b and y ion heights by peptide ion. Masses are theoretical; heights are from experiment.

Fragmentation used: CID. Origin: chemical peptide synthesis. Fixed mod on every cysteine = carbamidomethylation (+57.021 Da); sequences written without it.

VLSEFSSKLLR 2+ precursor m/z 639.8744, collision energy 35
BEGIN PEAKS
213.1598 0.05 "b2"
288.2030 0.04 "y2"
300.1918 0.02 "b3"
308.7107 0.01 "y5 2+"
352.2267 0.01 "y6 2+"
401.2871 0.10 "y3"
425.7609 0.15 "y7 2+"
429.2344 0.03 "b4"
439.7346 0.01 "b8 2+"
490.2822 0.08 "y8 2+"
496.2766 0.01 "b9 2+"
529.3820 0.06 "y4"
533.7982 1.00 "y9 2+"
576.3028 0.03 "b5"
590.3402 0.35 "y10 2+"
616.4141 0.15 "y5"
663.3348 0.01 "b6"
703.4461 0.32 "y6"
850.5145 0.32 "y7"
878.4618 0.02 "b8"
979.5571 0.08 "y8"
991.5459 0.03 "b9"
1066.5891 0.39 "y9"
1104.6299 0.05 "b10"
1179.6732 0.01 "y10"
END PEAKS

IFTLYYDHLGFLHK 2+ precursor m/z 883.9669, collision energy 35
BEGIN PEAKS
261.1598 0.04 "b2"
284.1717 0.06 "y2"
362.2074 0.13 "b3"
397.2558 0.09 "y3"
426.2480 0.02 "y7 2+"
475.2915 0.06 "b4"
483.7614 0.03 "y8 2+"
527.2556 0.02 "b8 2+"
544.3242 0.12 "y4"
565.2931 0.05 "y9 2+"
583.7977 0.08 "b9 2+"
601.3456 0.31 "y5"
612.3084 0.01 "b10 2+"
638.3548 0.16 "b5"
646.8248 0.14 "y10 2+"
703.3668 0.22 "y11 2+"
714.4297 0.21 "y6"
742.3846 0.03 "b12 2+"
753.8906 0.67 "y12 2+"
801.4182 0.12 "b6"
810.9141 0.53 "b13 2+"
827.4248 0.21 "y13 2+"
851.4886 1.00 "y7"
916.4451 0.09 "b7"
966.5156 0.38 "y8"
1053.5040 0.17 "b8"
1129.5789 0.66 "y9"
1166.5880 0.34 "b9"
1223.6095 0.17 "b10"
1292.6422 0.53 "y10"
1370.6780 0.19 "b11"
1405.7263 0.13 "y11"
1483.7620 0.46 "b12"
1506.7739 0.15 "y12"
1620.8209 0.09 "b13"
1653.8424 0.01 "y13"
END PEAKS

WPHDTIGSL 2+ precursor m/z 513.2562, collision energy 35
BEGIN PEAKS
219.1339 0.32 "y2"
276.1554 0.29 "y3"
284.1393 0.09 "b2"
319.1401 0.01 "b5 2+"
375.6821 0.03 "b6 2+"
389.2395 0.13 "y4"
404.1928 0.04 "b7 2+"
420.2165 0.02 "y8 2+"
421.1983 0.09 "b3"
447.7089 0.67 "b8 2+"
490.2871 0.32 "y5"
536.2252 0.09 "b4"
605.3141 0.04 "y6"
637.2729 0.16 "b5"
742.3730 0.07 "y7"
750.3569 1.00 "b6"
807.3784 0.48 "b7"
839.4258 0.08 "y8"
894.4105 0.69 "b8"
END PEAKS

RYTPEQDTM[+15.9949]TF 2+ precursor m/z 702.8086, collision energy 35
BEGIN PEAKS
267.1339 0.16 "y2"
320.1717 0.07 "b2"
324.1610 0.01 "b5 2+"
414.1693 0.05 "y3"
421.2194 0.60 "b3"
445.7038 0.01 "b7 2+"
496.2276 0.01 "b8 2+"
515.2170 0.07 "y4"
518.2722 0.01 "b4"
569.7453 0.10 "b9 2+"
620.2692 1.00 "b10 2+"
630.2440 0.08 "y5"
647.3148 0.21 "b5"
758.3026 0.11 "y6"
775.3734 0.26 "b6"
887.3452 0.01 "y7"
890.4003 0.19 "b7"
984.3979 0.47 "y8"
991.4479 0.20 "b8"
1085.4456 0.05 "y9"
1138.4834 0.38 "b9"
1239.5310 0.03 "b10"
1248.5089 0.01 "y10"
END PEAKS

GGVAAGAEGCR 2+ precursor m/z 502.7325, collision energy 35
BEGIN PEAKS
175.1190 0.03 "y1"
214.1186 0.10 "b3"
285.1557 0.17 "b4"
325.1398 0.01 "y6 2+"
335.1496 0.06 "y2"
356.1928 0.47 "b5"
392.1711 0.34 "y3"
396.1769 0.15 "y8 2+"
413.2143 0.14 "b6"
445.7111 0.07 "y9 2+"
474.2218 0.01 "y10 2+"
484.2514 0.29 "b7"
521.2137 0.30 "y4"
592.2508 0.19 "y5"
613.2940 0.23 "b8"
649.2722 1.00 "y6"
670.3155 0.05 "b9"
720.3093 0.42 "y7"
791.3464 0.17 "y8"
830.3461 0.05 "b10"
890.4149 0.01 "y9"
END PEAKS

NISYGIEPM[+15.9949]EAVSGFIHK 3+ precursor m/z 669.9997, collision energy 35
BEGIN PEAKS
199.1315 0.01 "y3 2+"
228.1343 0.05 "b2"
272.6657 0.01 "y4 2+"
284.1717 0.01 "y2"
301.1765 0.01 "y5 2+"
315.1663 0.01 "b3"
394.2267 0.01 "y7 2+"
397.2558 0.01 "y3"
429.7452 0.01 "y8 2+"
478.2296 0.01 "b4"
494.2665 0.01 "y9 2+"
535.2511 0.01 "b5"
544.3242 0.01 "y4"
567.7842 0.01 "y10 2+"
601.3456 0.01 "y5"
616.3106 0.03 "y11 2+"
648.3351 0.02 "b6"
680.8319 0.02 "y12 2+"
688.3777 0.01 "y6"
737.3740 0.03 "y13 2+"
765.8847 0.21 "y14 2+"
777.3777 0.01 "b7"
787.4461 0.01 "y7"
847.4163 0.20 "y15 2+"
858.4832 0.01 "y8"
874.4305 0.01 "b8"
890.9324 1.00 "y16 2+"
947.4744 0.01 "y17 2+"
987.5258 0.01 "y9"
1021.4659 0.01 "b9"
1134.5612 0.01 "y10"
1150.5085 0.01 "b10"
1231.6140 0.01 "y11"
1320.6140 0.01 "b12"
1360.6566 0.01 "y12"
END PEAKS